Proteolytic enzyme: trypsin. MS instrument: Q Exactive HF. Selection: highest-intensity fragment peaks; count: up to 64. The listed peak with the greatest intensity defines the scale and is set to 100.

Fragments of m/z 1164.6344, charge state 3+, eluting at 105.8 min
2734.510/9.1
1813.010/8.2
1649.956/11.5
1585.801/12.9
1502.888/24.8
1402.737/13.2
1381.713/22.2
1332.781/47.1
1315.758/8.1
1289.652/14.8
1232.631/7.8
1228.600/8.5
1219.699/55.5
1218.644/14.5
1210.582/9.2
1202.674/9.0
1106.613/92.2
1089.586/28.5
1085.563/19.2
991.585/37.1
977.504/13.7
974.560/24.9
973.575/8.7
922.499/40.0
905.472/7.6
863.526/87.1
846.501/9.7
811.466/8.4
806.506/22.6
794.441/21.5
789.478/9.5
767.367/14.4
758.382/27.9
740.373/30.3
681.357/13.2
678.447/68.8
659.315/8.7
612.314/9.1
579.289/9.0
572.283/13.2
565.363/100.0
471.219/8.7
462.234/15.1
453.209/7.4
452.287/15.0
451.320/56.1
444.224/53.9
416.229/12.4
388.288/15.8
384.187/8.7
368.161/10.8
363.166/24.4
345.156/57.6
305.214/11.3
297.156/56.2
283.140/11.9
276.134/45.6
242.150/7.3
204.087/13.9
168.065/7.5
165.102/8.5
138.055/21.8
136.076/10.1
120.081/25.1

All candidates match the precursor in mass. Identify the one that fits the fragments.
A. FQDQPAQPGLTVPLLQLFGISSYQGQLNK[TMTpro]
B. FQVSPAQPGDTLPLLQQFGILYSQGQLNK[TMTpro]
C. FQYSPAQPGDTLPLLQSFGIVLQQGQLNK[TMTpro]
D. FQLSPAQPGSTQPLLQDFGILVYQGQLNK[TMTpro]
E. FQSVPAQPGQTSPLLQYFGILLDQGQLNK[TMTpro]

E, namely FQSVPAQPGQTSPLLQYFGILLDQGQLNK[TMTpro].

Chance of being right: 99%
Explained peaks: 120.08 [imm F]; 136.08 [imm Y]; 242.15 [int(LQ)]; 276.13 [b2]; 283.14 [int(QPG)]; 297.16 [int(PAQ)]; 305.21 [cleaved tag]; 345.16 [b3-H2O]; 363.17 [b3]; 368.16 [int(YFG)]; 384.19 [int(PGQT)]; 444.22 [b4-H2O]; 451.32 [y1]; 452.29 [int(PLLQ)]; 462.23 [b4]; 471.22 [int(PGQTS)]; 565.36 [y2]; 579.29 [int(PAQPGQ)]; 612.31 [b6-H2O]; 678.45 [y3]; 740.37 [b7-H2O]; 758.38 [b7]; 789.48 [y4-NH3]; 806.51 [y4]; 846.50 [y5-NH3]; 863.53 [y5]; 974.56 [y6-NH3]; 991.59 [y6]; 1089.59 [y7-NH3]; 1106.61 [y7]; 1202.67 [y8-NH3]; 1210.58 [b12-H2O]; 1219.70 [y8]; 1228.60 [b12]; 1315.76 [y9-NH3]; 1332.78 [y9]; 1502.89 [y11]; 1649.96 [y12]; 1813.01 [y13]; 2734.51 [y22]